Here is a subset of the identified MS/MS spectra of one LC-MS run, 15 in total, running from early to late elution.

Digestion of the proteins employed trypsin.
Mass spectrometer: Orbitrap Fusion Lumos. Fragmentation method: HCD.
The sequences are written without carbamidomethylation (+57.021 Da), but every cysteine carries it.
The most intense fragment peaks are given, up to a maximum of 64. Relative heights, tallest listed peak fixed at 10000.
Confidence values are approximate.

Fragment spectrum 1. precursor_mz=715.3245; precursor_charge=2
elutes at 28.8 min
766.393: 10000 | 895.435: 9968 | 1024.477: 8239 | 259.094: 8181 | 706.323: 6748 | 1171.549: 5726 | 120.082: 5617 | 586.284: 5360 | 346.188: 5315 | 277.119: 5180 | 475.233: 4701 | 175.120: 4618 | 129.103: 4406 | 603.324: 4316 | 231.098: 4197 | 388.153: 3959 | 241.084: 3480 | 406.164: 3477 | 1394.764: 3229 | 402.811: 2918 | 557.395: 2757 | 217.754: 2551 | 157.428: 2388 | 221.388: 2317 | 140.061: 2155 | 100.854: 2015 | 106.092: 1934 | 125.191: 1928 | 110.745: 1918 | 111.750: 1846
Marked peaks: 175.120 (y1), 346.188 (y3), 475.233 (y4), 603.324 (y5), 766.393 (y6), 895.435 (y7), 1024.477 (y8), 1171.549 (y9), 586.284 (y9(2+)), 259.094 (b2), 406.164 (b3), 241.084 (b2-H2O), 388.153 (b3-H2O), 231.098 (a2), 706.323 (prec-H2O(2+)), 277.119 (internal-EF), 120.082 (Imm-F)
Top hit: EEFEEYKEGNR
ID confidence: near certain, 99%

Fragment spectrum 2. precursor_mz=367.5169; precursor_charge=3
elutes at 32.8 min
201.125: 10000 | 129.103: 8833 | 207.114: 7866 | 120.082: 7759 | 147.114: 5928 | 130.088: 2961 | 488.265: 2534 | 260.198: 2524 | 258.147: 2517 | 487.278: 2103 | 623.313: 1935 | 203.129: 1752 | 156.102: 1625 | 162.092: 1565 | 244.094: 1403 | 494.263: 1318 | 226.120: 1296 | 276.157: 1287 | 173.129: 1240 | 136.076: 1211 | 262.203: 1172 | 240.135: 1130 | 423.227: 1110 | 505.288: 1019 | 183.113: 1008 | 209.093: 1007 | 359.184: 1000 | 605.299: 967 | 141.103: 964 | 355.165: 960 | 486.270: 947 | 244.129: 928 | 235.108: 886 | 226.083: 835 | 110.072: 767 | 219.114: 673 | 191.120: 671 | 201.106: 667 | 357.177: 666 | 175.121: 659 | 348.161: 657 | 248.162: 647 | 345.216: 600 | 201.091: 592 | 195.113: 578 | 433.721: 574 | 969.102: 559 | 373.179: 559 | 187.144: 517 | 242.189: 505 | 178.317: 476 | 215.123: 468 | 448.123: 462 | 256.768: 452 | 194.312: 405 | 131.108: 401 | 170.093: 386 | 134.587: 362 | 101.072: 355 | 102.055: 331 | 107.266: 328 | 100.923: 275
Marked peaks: 147.114 (y1), 276.157 (y2), 423.227 (y3), 494.263 (y4), 623.313 (y5), 433.721 (y7(2+)), 235.108 (b2), 129.103 (y1-H2O), 130.088 (y1-NH3), 258.147 (y2-H2O), 605.299 (y5-H2O), 207.114 (a2), 348.161 (internal-EAF), 102.055 (Imm-E), 120.082 (Imm-F)
Top hit: SFDKEAFEK
ID confidence: near certain, 99%

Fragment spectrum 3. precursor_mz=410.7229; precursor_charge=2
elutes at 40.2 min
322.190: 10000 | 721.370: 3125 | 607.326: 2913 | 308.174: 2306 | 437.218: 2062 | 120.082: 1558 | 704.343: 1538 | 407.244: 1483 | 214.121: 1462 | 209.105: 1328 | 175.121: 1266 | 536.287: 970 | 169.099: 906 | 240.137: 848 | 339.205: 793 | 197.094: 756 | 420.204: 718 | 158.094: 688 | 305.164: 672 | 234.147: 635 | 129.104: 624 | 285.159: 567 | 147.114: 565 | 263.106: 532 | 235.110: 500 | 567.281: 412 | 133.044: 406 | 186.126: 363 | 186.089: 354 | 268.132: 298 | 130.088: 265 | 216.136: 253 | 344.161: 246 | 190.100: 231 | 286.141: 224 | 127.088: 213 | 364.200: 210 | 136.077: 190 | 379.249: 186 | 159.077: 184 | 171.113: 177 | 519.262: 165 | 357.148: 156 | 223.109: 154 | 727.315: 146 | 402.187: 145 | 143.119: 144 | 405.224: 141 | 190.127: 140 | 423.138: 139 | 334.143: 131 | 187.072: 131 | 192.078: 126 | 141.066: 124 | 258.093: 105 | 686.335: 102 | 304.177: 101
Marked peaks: 175.121 (y1), 322.190 (y2), 437.218 (y3), 536.287 (y4), 607.326 (y5), 721.370 (y6), 214.121 (b2), 285.159 (b3), 158.094 (y1-NH3), 304.177 (y2-H2O), 305.164 (y2-NH3), 519.262 (y4-NH3), 704.343 (y6-NH3), 197.094 (b2-NH3), 268.132 (b3-NH3), 186.126 (a2), 143.119 (internal-AV-CO), 171.113 (internal-AV), 186.089 (internal-NA), 235.110 (internal-DF-CO), 263.106 (internal-DF), 286.141 (internal-AVD), 120.082 (Imm-F)
Top hit: VNAVDFR
ID confidence: near certain, 99%
Looks chimeric with: AHVVPCFDASK [z=3] - 147.114 (y1), 209.105 (b2), 234.147 (y2), 308.174 (b3), 407.244 (b4), 567.281 (y5), 727.315 (y6)

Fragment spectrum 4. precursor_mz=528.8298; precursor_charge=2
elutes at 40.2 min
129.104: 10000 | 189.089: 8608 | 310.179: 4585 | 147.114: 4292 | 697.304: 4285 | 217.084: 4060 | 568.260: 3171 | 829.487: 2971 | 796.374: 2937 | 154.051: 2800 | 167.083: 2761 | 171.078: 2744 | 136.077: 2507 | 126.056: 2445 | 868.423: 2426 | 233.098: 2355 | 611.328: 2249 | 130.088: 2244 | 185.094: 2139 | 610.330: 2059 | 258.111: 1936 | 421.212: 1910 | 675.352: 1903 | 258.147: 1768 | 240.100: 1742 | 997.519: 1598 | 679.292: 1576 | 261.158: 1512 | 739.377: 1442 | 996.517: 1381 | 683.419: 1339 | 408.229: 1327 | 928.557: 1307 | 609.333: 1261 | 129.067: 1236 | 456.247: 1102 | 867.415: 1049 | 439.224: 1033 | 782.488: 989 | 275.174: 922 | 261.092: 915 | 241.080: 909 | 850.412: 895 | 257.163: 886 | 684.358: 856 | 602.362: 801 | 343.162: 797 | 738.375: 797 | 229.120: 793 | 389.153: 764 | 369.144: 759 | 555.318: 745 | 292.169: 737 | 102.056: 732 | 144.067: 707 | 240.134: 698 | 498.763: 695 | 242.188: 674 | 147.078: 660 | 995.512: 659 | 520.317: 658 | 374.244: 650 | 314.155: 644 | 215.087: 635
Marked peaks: 147.114 (y1), 275.174 (y2), 374.244 (y3), 602.362 (y5), 829.487 (y7), 928.557 (y8), 683.419 (b6), 782.488 (b7), 129.104 (y1-H2O), 130.088 (y1-NH3), 257.163 (y2-H2O), 258.147 (y2-NH3), 520.317 (prec-NH3(2+))
Top hit: KVNIDLVQK
ID confidence: near certain, 99%
Looks chimeric with: SEEQLKEEGIEYK [z=3] - 217.084 (b2), 310.179 (y2), 439.224 (y3), 609.333 (y5), 738.375 (y6), 867.415 (y7), 995.512 (y8)

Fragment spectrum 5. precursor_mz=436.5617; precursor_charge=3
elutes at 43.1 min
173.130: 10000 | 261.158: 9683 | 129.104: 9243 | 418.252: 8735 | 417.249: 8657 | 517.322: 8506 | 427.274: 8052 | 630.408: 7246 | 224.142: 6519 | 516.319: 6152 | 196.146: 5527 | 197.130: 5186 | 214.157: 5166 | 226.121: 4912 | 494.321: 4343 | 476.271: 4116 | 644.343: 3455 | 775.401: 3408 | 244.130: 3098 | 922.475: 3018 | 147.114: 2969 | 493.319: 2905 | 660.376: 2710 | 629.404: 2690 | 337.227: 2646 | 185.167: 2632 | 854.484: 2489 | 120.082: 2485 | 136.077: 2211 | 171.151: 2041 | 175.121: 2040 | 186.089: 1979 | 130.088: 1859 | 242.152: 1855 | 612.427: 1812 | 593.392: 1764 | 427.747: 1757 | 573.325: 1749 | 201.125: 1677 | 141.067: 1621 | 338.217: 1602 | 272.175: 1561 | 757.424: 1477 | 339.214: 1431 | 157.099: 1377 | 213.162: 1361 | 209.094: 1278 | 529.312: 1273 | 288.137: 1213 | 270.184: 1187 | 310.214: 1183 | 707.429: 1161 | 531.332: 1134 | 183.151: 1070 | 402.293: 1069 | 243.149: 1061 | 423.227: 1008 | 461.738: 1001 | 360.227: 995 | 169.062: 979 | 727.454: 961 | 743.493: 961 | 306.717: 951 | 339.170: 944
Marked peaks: 147.114 (y1), 402.293 (y3), 531.332 (y4), 660.376 (y5), 775.401 (y6), 922.475 (y7), 461.738 (y7(2+)), 201.125 (b2), 129.104 (y1-H2O), 130.088 (y1-NH3), 173.130 (a2), 120.082 (Imm-F)
Top hit: SIANFDEEVRK
ID confidence: near certain, 99%
Looks chimeric with: QDLPPLDEKPR [z=3] - 175.121 (y1), 272.175 (y2), 529.312 (y4), 644.343 (y5), 757.424 (y6), 854.484 (y7)

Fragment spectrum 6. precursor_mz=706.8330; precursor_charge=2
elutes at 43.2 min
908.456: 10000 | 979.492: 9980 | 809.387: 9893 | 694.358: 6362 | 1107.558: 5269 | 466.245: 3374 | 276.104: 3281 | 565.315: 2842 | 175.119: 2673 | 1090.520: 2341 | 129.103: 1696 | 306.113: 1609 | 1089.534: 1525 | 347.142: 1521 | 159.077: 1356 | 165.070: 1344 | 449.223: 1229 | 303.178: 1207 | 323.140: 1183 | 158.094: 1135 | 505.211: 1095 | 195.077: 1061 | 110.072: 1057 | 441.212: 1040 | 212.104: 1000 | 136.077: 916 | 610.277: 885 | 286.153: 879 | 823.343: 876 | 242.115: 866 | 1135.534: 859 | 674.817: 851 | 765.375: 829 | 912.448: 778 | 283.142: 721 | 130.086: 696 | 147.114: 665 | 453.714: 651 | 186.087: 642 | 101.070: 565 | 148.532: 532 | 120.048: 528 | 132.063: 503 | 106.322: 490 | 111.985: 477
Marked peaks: 175.119 (y1), 303.178 (y2), 466.245 (y3), 565.315 (y4), 694.358 (y5), 809.387 (y6), 908.456 (y7), 979.492 (y8), 1107.558 (y9), 159.077 (b2), 306.113 (b3), 505.211 (b5), 158.094 (y1-NH3), 286.153 (y2-NH3), 449.223 (y3-NH3), 1089.534 (y9-H2O), 1090.520 (y9-NH3), 242.115 (b3-CH4SO), 441.212 (b5-CH4SO), 276.104 (internal-M[+15.9949]Q), 347.142 (internal-AM[+15.9949]Q), 101.070 (Imm-Q), 136.077 (Imm-Y)
Top hit: SAM[+15.9949]QAVDEVYQR
ID confidence: near certain, 99%

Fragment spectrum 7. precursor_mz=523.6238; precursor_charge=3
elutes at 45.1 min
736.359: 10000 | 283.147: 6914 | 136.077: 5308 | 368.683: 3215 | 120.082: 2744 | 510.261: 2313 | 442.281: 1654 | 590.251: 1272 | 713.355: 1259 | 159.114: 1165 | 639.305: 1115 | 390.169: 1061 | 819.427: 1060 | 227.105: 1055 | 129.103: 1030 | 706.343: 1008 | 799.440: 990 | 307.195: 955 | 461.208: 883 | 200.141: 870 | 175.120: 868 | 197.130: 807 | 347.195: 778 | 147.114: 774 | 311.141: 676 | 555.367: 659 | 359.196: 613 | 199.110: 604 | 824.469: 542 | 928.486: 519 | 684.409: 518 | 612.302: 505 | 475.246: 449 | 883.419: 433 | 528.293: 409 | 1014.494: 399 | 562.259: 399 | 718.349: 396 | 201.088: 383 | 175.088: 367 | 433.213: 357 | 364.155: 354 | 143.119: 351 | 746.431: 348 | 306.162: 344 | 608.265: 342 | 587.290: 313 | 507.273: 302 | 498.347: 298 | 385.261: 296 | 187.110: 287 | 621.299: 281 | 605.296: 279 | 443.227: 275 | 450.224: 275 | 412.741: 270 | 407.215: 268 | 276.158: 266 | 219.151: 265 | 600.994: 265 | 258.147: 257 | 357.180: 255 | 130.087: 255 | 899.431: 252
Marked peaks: 175.120 (y1), 385.261 (y3), 442.281 (y4), 555.367 (y5), 684.409 (y6), 799.440 (y7), 928.486 (y8), 528.293 (b4), 443.227 (b7(2+)), 1014.494 (b8)
Top hit: RKDQIEDEIGPLR
ID confidence: very likely, 90%
Looks chimeric with: YFPEYAEK [z=2] - 147.114 (y1), 276.158 (y2), 311.141 (b2), 347.195 (y3), 510.261 (y4), 639.305 (y5), 736.359 (y6)

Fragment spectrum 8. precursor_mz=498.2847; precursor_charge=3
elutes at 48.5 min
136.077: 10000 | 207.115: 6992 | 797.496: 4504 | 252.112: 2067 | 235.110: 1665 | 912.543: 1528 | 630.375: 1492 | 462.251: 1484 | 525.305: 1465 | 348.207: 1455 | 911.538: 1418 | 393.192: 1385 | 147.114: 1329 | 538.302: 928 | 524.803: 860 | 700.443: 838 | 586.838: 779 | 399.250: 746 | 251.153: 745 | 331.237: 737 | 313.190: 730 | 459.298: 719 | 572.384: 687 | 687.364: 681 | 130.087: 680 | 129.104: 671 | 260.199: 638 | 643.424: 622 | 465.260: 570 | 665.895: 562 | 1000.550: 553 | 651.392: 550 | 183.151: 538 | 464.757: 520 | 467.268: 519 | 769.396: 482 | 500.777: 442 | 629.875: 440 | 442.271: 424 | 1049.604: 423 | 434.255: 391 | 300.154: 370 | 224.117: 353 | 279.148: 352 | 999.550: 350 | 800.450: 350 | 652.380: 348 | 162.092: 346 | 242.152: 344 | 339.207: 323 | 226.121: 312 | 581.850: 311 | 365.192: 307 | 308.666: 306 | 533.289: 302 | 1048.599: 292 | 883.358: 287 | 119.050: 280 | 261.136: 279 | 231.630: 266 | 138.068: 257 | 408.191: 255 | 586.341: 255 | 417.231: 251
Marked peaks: 147.114 (y1), 260.199 (y2), 331.237 (y3), 459.298 (y4), 572.384 (y5), 643.424 (y6), 700.443 (y7), 797.496 (y8), 399.250 (y8(2+)), 911.538 (y9), 1048.599 (y10), 524.803 (y10(2+)), 629.875 (y12(2+)), 235.110 (b2), 129.104 (y1-H2O), 130.087 (y1-NH3), 442.271 (y4-NH3), 207.115 (a2), 224.117 (internal-HN-CO), 226.121 (internal-PGA), 242.152 (internal-LQ), 251.153 (internal-LH), 252.112 (internal-HN), 313.190 (internal-ALQ), 339.207 (internal-PGAL), 348.207 (internal-PLH), 462.251 (internal-PLHN), 467.268 (internal-PGALQ), 538.302 (internal-PGALQA), 136.077 (Imm-Y), 912.543 (y9 13C)
Top hit: YAPLHNPGALQAIK
ID confidence: near certain, 99%

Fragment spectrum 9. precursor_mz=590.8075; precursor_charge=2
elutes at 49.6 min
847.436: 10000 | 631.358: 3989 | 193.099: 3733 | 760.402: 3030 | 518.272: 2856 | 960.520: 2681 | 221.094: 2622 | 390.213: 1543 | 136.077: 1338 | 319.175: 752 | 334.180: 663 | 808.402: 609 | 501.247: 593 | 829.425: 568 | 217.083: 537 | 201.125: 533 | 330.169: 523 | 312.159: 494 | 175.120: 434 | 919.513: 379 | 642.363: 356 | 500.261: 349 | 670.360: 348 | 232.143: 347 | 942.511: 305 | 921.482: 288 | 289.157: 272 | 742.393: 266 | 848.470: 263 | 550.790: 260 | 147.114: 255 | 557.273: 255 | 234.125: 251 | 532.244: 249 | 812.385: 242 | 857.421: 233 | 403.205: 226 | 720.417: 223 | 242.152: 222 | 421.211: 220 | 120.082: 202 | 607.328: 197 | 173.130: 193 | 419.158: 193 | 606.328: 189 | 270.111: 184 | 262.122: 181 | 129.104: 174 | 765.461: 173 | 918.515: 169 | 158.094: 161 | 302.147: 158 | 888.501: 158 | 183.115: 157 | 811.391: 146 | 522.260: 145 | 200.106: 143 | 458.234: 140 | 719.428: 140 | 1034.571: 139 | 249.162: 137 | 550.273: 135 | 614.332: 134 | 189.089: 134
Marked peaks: 175.120 (y1), 232.143 (y2), 319.175 (y3), 390.213 (y4), 518.272 (y5), 631.358 (y6), 760.402 (y7), 847.436 (y8), 960.520 (y9), 221.094 (b2), 334.180 (b3), 421.211 (b4), 158.094 (y1-NH3), 302.147 (y3-NH3), 500.261 (y5-H2O), 501.247 (y5-NH3), 614.332 (y6-NH3), 742.393 (y7-H2O), 829.425 (y8-H2O), 942.511 (y9-H2O), 403.205 (b4-H2O), 532.244 (b5-H2O), 193.099 (a2), 173.130 (internal-LS-CO), 183.115 (internal-LS-H2O), 189.089 (internal-SE-CO), 200.106 (internal-QA), 201.125 (internal-LS), 217.083 (internal-SE), 242.152 (internal-IQ), 312.159 (internal-LSE-H2O), 330.169 (internal-LSE), 136.077 (Imm-Y)
Top hit: GYLSEIQASGR
ID confidence: near certain, 99%

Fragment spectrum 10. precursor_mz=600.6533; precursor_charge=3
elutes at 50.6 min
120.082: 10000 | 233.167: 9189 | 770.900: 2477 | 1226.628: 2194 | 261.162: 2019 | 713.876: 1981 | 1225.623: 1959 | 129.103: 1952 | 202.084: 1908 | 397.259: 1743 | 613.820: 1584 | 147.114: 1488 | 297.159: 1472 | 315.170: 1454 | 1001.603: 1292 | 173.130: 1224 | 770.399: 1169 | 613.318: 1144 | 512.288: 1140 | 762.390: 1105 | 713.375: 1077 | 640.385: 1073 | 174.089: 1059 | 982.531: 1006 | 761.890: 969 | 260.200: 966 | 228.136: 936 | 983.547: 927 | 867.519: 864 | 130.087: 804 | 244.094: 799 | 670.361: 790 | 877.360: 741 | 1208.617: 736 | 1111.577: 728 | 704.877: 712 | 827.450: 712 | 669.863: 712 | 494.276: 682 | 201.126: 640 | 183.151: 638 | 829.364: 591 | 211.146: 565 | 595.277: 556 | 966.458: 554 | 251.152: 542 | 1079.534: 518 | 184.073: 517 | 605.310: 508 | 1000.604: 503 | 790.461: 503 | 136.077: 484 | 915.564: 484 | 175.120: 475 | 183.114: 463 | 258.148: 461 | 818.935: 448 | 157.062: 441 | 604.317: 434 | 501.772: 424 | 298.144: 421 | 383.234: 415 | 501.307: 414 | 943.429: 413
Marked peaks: 147.114 (y1), 260.200 (y2), 397.259 (y3), 512.288 (y4), 640.385 (y5), 867.519 (y7), 982.531 (y8), 1111.577 (y9), 1225.623 (y10), 613.318 (y10(2+)), 669.863 (y11(2+)), 713.375 (y12(2+)), 770.399 (y13(2+)), 261.162 (b2), 129.103 (y1-H2O), 130.087 (y1-NH3), 494.276 (y4-H2O), 1208.617 (y10-NH3), 604.317 (y10-H2O(2+)), 761.890 (y13-NH3(2+)), 233.167 (a2), 173.130 (internal-SI-CO), 174.089 (internal-NS-CO), 183.114 (internal-SI-H2O), 184.073 (internal-NS-H2O), 201.126 (internal-SI), 202.084 (internal-NS), 228.136 (internal-LN), 244.094 (internal-NE), 251.152 (internal-HI), 297.159 (internal-LNS-H2O), 315.170 (internal-LNS), 120.082 (Imm-F), 613.820 (y10(2+) 13C), 670.361 (y11(2+) 13C), 762.390 (y13-NH3(2+) 13C), 1226.628 (y10 13C)
Top hit: FLNSINEDNIKDHIK
ID confidence: near certain, 99%

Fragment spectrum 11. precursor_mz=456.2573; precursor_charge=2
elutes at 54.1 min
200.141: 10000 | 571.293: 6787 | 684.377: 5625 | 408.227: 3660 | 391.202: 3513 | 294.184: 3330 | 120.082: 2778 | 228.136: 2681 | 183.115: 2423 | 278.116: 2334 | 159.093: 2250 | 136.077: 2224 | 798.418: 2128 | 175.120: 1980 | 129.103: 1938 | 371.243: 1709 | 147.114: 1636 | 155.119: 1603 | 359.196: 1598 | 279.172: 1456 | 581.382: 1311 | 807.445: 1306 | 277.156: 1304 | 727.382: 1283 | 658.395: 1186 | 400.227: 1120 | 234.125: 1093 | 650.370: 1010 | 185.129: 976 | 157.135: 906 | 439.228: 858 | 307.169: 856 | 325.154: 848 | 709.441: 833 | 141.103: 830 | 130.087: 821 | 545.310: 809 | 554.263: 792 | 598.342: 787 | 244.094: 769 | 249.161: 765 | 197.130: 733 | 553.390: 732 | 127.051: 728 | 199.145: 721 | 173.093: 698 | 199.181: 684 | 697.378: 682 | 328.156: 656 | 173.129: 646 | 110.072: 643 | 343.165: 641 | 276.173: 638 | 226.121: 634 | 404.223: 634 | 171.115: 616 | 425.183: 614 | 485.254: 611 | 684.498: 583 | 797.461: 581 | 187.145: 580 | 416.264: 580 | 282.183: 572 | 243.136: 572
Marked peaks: 147.114 (y1), 294.184 (y2), 408.227 (y3), 571.293 (y4), 684.377 (y5), 797.461 (y6), 228.136 (b2), 129.103 (y1-H2O), 130.087 (y1-NH3), 276.173 (y2-H2O), 277.156 (y2-NH3), 391.202 (y3-NH3), 554.263 (y4-NH3), 200.141 (a2), 278.116 (internal-YN), 425.183 (internal-YNF), 120.082 (Imm-F), 136.077 (Imm-Y)
Top hit: NLIYNFK
ID confidence: near certain, 99%

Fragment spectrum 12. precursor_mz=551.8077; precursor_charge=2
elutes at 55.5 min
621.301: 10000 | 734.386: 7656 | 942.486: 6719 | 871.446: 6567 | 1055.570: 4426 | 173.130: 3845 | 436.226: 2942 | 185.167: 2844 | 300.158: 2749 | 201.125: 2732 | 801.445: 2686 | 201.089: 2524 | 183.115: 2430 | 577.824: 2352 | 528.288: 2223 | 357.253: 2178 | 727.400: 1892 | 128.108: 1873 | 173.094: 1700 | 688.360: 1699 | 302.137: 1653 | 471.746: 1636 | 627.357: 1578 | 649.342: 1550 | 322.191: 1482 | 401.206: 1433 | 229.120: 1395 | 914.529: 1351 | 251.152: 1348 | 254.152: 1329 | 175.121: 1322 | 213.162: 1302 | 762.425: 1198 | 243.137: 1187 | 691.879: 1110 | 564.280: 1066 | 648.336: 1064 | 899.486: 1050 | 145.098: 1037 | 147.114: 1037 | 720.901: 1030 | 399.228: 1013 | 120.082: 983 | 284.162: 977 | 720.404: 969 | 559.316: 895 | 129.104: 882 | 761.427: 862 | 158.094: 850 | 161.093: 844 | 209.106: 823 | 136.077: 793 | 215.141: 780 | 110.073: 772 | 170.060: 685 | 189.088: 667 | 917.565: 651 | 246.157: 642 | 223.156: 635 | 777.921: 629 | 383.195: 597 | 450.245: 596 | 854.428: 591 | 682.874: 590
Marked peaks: 147.114 (y1), 357.253 (y3), 559.316 (y5), 688.360 (y6), 801.445 (y7), 914.529 (y8), 189.088 (b2), 129.104 (y1-H2O), 284.162 (b3-H2O), 161.093 (a2)
Top hit: TSLLESDPLK
ID confidence: very likely, 90%

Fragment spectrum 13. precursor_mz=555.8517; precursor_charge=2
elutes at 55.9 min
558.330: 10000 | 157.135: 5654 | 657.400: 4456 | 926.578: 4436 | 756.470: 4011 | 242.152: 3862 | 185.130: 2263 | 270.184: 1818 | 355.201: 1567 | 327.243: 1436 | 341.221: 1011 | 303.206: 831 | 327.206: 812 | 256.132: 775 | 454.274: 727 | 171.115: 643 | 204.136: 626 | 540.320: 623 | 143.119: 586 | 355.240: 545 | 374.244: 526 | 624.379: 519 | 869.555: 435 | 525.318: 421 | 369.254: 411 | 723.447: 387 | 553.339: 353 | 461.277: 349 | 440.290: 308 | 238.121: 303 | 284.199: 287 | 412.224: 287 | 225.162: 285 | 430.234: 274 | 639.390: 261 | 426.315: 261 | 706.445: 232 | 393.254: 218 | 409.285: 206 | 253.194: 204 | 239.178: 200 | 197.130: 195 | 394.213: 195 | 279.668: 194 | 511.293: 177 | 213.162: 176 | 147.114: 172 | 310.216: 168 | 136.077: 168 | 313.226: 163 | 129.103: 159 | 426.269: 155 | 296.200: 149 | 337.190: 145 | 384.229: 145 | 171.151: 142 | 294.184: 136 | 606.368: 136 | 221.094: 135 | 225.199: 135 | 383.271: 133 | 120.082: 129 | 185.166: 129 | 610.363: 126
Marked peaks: 147.114 (y1), 204.136 (y2), 303.206 (y3), 374.244 (y4), 461.277 (y5), 558.330 (y6), 279.668 (y6(2+)), 657.400 (y7), 756.470 (y8), 869.555 (y9), 926.578 (y10), 185.130 (b2), 242.152 (b3), 355.240 (b4), 129.103 (y1-H2O), 540.320 (y6-H2O), 639.390 (y7-H2O), 157.135 (a2), 327.243 (a4), 143.119 (internal-IG-CO), 171.115 (internal-IG), 185.166 (internal-LV-CO), 197.130 (internal-VP), 213.162 (internal-LV), 238.121 (internal-PSA-H2O), 256.132 (internal-PSA), 270.184 (internal-GLV), 284.199 (internal-IGL), 296.200 (internal-VVP), 355.201 (internal-VPSA), 369.254 (internal-GLVV), 383.271 (internal-IGLV), 409.285 (internal-LVVP), 412.224 (internal-PSAVG)
Top hit: AIGLVVPSAVGK
ID confidence: near certain, 99%

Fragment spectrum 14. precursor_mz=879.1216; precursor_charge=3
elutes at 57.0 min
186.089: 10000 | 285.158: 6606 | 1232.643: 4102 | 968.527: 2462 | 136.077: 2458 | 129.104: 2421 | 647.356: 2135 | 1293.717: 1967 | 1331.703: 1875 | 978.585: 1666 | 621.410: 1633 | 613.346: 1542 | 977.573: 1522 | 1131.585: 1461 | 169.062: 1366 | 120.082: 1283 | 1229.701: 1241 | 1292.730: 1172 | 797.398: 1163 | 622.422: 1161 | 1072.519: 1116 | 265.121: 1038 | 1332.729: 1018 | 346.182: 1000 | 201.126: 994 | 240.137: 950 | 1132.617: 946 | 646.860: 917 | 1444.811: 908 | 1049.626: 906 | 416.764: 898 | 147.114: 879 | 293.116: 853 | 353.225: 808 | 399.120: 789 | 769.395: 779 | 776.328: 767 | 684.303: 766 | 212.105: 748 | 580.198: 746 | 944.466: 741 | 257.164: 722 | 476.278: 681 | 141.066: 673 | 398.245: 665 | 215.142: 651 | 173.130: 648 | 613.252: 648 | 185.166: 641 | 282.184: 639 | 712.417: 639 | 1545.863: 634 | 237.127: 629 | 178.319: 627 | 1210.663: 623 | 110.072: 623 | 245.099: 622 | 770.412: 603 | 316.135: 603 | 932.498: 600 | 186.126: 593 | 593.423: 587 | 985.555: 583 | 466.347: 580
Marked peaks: 147.114 (y1), 476.278 (y4), 613.346 (y5), 712.417 (y6), 968.527 (y9), 1131.585 (y10), 1232.643 (y11), 1331.703 (y12), 1444.811 (y13), 1545.863 (y14), 186.089 (b2), 285.158 (b3), 398.245 (b4), 129.104 (y1-H2O), 169.062 (b2-NH3), 1072.519 (b10-H2O), 257.164 (a3), 173.130 (internal-VT-CO), 201.126 (internal-VT), 215.142 (internal-LT), 237.127 (internal-TY-CO), 265.121 (internal-TY), 293.116 (internal-YE), 110.072 (Imm-H), 136.077 (Imm-Y)
Top hit: ANVIYEGDDLTLVTYGAQVHDTIK
ID confidence: very likely, 90%

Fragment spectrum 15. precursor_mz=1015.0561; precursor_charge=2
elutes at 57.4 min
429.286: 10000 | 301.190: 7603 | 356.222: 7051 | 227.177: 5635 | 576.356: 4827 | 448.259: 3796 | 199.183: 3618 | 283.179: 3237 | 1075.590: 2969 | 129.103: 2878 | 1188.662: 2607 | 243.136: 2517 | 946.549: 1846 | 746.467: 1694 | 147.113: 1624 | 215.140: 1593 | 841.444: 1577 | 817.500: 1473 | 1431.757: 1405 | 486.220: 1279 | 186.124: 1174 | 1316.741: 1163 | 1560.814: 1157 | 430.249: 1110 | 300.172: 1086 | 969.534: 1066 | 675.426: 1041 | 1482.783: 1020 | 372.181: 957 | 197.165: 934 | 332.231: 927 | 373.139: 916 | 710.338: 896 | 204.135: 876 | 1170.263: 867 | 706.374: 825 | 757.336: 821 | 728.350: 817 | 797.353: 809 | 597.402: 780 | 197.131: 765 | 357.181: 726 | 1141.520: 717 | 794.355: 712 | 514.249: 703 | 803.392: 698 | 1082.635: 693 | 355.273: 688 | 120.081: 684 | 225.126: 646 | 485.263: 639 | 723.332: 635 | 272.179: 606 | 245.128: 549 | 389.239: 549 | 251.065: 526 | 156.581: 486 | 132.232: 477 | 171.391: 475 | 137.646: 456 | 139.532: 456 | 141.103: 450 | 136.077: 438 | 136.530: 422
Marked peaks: 147.113 (y1), 332.231 (y3), 429.286 (y4), 576.356 (y5), 675.426 (y6), 746.467 (y7), 817.500 (y8), 946.549 (y9), 1075.590 (y10), 1188.662 (y11), 1316.741 (y12), 1431.757 (y13), 1560.814 (y14), 227.177 (b2), 356.222 (b3), 841.444 (b7), 129.103 (y1-H2O), 199.183 (a2), 186.124 (internal-GK), 215.140 (internal-LE-CO), 225.126 (internal-LE-H2O), 243.136 (internal-LE), 245.128 (internal-FP), 283.179 (internal-PGK), 357.181 (internal-DQL), 372.181 (internal-EIE), 373.139 (internal-EDQ), 430.249 (internal-FPGK), 485.263 (internal-LEIE), 120.081 (Imm-F)
Top hit: LLEIEDQLEEAAVFPGKK
ID confidence: near certain, 99%